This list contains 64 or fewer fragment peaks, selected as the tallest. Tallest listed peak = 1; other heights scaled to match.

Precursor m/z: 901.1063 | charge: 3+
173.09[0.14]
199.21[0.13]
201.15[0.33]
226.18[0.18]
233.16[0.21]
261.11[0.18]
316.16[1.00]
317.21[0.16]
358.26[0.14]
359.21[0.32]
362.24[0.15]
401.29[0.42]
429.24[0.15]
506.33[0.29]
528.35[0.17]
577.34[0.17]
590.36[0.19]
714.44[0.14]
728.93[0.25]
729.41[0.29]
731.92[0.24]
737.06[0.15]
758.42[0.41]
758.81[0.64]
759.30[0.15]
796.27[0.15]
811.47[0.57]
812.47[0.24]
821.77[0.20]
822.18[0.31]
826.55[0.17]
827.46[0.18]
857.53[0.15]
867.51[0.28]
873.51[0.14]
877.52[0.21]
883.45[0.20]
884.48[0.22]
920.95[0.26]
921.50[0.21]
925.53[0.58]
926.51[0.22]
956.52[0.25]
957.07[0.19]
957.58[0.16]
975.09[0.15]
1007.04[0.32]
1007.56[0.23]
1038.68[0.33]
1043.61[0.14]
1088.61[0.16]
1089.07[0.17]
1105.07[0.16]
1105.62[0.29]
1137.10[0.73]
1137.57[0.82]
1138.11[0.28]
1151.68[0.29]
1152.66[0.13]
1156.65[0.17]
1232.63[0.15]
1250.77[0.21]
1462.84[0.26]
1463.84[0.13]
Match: AEDLPYTASGM(ox)SPDVLINPHAFPSR
Certainty: 99%
Runners-up: none in contention
Chemical formula: C119H181N31O39S
Precursor error: +4.3 ppm
Intensity explained: 53%
Backbone bonds with an ion: 17 of 24
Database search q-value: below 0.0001
Protein match: DNA-directed RNA polymerase subunit beta (Nmar_0347, A9A459)
Residues: 890-914
Order taken from the database: A1-E2, S9-S12, P13-D14, P23-R25
Annotation:
173.09[0.14] a2
199.21[0.13] n/a
201.15[0.33] b2
226.18[0.18] n/a
233.16[0.21] n/a
261.11[0.18] n/a
316.16[1.00] b3
317.21[0.16] n/a
358.26[0.14] n/a
359.21[0.32] y3
362.24[0.15] n/a
401.29[0.42] a4
429.24[0.15] b4
506.33[0.29] y4
528.35[0.17] n/a
577.34[0.17] y5
590.36[0.19] n/a
714.44[0.14] y6
728.93[0.25] n/a
729.41[0.29] n/a
731.92[0.24] y13 2+
737.06[0.15] n/a
758.42[0.41] n/a
758.81[0.64] y21 3+
759.30[0.15] n/a
796.27[0.15] y22 3+
811.47[0.57] y7
812.47[0.24] y7 13C
821.77[0.20] n/a
822.18[0.31] n/a
826.55[0.17] n/a
827.46[0.18] n/a
857.53[0.15] n/a
867.51[0.28] n/a
873.51[0.14] n/a
877.52[0.21] y16 2+ or y24 3+
883.45[0.20] n/a
884.48[0.22] n/a
920.95[0.26] y17 2+
921.50[0.21] n/a
925.53[0.58] y8
926.51[0.22] y8 13C
956.52[0.25] y18 2+
957.07[0.19] n/a
957.58[0.16] n/a
975.09[0.15] n/a
1007.04[0.32] y19 2+
1007.56[0.23] n/a
1038.68[0.33] y9
1043.61[0.14] n/a
1088.61[0.16] y20 2+
1089.07[0.17] n/a
1105.07[0.16] n/a
1105.62[0.29] n/a
1137.10[0.73] y21 2+
1137.57[0.82] n/a
1138.11[0.28] n/a
1151.68[0.29] y10
1152.66[0.13] y10 13C
1156.65[0.17] n/a
1232.63[0.15] n/a
1250.77[0.21] y11
1462.84[0.26] y13
1463.84[0.13] y13 13C

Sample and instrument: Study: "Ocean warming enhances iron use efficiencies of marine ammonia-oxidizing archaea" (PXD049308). This sample is of Nitrosopumilus maritimus SCM1 origin. The protease here was trypsin. These spectra were measured on Orbitrap Fusion. Low-resolution MS/MS; allow 0.5 m/z on fragment masses.